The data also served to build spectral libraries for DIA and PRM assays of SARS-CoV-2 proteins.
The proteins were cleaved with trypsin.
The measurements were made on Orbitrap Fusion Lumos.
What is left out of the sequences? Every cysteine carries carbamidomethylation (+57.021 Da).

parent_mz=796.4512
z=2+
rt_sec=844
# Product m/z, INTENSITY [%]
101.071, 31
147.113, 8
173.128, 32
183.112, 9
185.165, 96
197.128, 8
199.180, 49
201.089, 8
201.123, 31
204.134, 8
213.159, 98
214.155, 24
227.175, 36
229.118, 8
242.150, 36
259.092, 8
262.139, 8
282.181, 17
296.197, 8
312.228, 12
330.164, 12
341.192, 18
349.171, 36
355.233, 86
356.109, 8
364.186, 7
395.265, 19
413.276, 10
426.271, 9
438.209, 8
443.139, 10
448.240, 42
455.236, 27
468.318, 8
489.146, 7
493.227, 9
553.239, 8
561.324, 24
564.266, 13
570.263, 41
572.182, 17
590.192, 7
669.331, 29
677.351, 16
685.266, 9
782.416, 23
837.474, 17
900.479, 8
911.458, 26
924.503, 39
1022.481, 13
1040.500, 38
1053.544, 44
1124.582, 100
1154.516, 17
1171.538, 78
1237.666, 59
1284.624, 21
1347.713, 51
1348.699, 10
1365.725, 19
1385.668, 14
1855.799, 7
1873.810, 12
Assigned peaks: imm(Q) at 101.071, y1 at 147.113, int(IV-CO) at 185.165, a2 at 199.180, int(AE) at 201.089, int(IV) at 213.159, int(LQ-CO) at 214.155, b2 at 227.175, int(LQ) at 242.150, y2 at 262.139, y3 at 349.171, b3 at 355.233, int(SYL) at 364.186, int(LIVS) at 413.276, int(LQIA) at 426.271, y4 at 448.240, b4 at 468.318, int(ESYL) at 493.227, y5 at 561.324, y7 at 837.474, b8-H2O at 900.479, y8 at 924.503, y9 at 1053.544, y10 at 1124.582, y11 at 1237.666, y12-H2O at 1347.713, y12-NH3 at 1348.699, y12 at 1365.725
Matches:
1. ILQIAESYLIVSDK (confident, 99%)
Modifications: none | Formula: C73H122N16O23 | Calculated mass: 1590.8869 Da | Matched intensity: 60% | Bond coverage: 11 of 13 | Precursor neutral mass: 1590.888 Da | Order not shown by the fragments: Y8-L9